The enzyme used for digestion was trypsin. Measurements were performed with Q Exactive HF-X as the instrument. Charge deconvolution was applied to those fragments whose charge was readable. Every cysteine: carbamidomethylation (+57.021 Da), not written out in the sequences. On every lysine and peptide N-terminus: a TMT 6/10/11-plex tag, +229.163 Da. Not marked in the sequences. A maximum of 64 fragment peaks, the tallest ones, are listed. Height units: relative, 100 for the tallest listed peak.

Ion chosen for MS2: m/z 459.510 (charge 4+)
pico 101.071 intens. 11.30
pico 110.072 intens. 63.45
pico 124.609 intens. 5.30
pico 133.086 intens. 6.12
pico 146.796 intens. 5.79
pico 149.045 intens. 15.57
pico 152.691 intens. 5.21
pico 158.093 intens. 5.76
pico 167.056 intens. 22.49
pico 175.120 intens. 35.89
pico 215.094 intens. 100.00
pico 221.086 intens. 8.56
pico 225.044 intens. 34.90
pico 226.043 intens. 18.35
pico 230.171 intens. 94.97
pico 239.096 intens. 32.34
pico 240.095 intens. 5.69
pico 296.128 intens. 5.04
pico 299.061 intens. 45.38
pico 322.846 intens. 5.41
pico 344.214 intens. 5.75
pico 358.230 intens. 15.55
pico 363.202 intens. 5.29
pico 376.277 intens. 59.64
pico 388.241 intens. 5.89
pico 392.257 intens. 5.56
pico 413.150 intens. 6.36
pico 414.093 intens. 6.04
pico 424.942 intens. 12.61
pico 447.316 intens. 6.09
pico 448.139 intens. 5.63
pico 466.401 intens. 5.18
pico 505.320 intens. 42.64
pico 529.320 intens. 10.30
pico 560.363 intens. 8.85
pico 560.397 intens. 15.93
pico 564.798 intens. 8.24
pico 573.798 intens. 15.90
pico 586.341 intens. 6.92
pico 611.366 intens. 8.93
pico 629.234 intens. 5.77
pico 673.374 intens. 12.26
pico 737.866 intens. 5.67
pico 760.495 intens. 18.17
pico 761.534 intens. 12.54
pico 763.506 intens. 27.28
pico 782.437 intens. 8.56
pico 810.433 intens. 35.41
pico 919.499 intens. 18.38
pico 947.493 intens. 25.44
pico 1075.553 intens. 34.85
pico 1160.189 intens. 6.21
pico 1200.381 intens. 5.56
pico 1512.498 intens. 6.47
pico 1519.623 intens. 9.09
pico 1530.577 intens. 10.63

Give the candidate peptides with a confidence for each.
#1 NLESHHQAAIEK - 0.99

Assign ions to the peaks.
101.071 [Q immonium] | 110.072 [H immonium] | 230.171 [tag ion] | 344.214 [b(1)] | 376.277 [y(1)] | 505.320 [y(2)] | 564.798 [b(8)-H2O(2+)] | 573.798 [b(8)(2+)] | 586.341 [b(3)] | 673.374 [b(4)] | 782.437 [a(5)] | 810.433 [b(5)] | 919.499 [a(6)] | 947.493 [b(6)] | 1075.553 [b(7)]

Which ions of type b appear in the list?
b1, b3, b4, b5, b6, b7 and b8.

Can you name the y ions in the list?
y1 and y2.

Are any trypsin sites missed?
No missed sites.